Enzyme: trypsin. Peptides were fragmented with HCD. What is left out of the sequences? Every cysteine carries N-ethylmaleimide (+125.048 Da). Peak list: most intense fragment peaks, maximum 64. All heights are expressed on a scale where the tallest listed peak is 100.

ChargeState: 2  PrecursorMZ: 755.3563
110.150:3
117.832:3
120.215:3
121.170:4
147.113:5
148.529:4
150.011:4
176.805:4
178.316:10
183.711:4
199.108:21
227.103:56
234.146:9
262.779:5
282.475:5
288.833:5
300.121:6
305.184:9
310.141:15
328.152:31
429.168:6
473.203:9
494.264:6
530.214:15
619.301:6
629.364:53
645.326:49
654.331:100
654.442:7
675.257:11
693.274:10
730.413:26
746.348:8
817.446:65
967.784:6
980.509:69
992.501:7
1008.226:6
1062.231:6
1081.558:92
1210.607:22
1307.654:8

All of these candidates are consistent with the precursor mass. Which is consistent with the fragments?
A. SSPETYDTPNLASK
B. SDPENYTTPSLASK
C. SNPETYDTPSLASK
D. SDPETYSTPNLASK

D
b and y ions matched to peaks: 5 for A, 9 for B, 3 for C and 15 for D.

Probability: 0.99
Annotation:
| m/z | ion |
|---|---|
| 654.331 | y12²⁺ |
| 1081.558 | y10 |
| 980.509 | y9 |
| 817.446 | y8 |
| 227.103 | internal PE |
| 629.364 | y6 |
| 645.326 | y12-H2O²⁺ |
| 328.152 | internal PET |
| 730.413 | y7 |
| 1210.607 | y11 |
| 199.108 | internal TP |
| 310.141 | internal PET-H2O |
| 530.214 | b5 |
| 693.274 | b6 |
| 234.146 | y2 |
| 305.184 | y3 |
| 1307.654 | y12 |
| 429.168 | b4 |
| 300.121 | b3 |
| 147.113 | y1 |